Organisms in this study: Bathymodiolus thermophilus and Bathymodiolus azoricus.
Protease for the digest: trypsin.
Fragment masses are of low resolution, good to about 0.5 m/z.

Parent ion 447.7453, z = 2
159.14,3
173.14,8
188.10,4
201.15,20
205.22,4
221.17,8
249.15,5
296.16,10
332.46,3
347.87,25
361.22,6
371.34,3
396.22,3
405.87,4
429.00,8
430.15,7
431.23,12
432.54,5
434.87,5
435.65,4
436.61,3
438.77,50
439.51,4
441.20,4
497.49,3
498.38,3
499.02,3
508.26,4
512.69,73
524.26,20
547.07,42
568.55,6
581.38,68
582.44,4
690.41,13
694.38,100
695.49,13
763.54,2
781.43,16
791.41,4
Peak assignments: 205.22 y1+ +W, 361.22 y2+ +R, 524.26 y3+ +Y, 581.38 y4+ +G, 694.38 y5+ +L, 347.87 y5++, 781.43 y6+ +S, 201.15 b2+ +LS, 371.34 b4+ +LG, 690.41 b6+ +YR, 188.10 y1-NH3+, 296.16 b3-H2O+, 173.14 a2+, 438.77 precursor-H2O++, 159.14 imm W, 582.44 y4+ M+1, 695.49 y5+ M+1
Plausible peptides: {"LSLGYRW": "confident"}
Modifications: none
Monoisotopic mass: 893.4759 Da
Bond coverage: 6 of 6
Measured neutral mass: 893.476 Da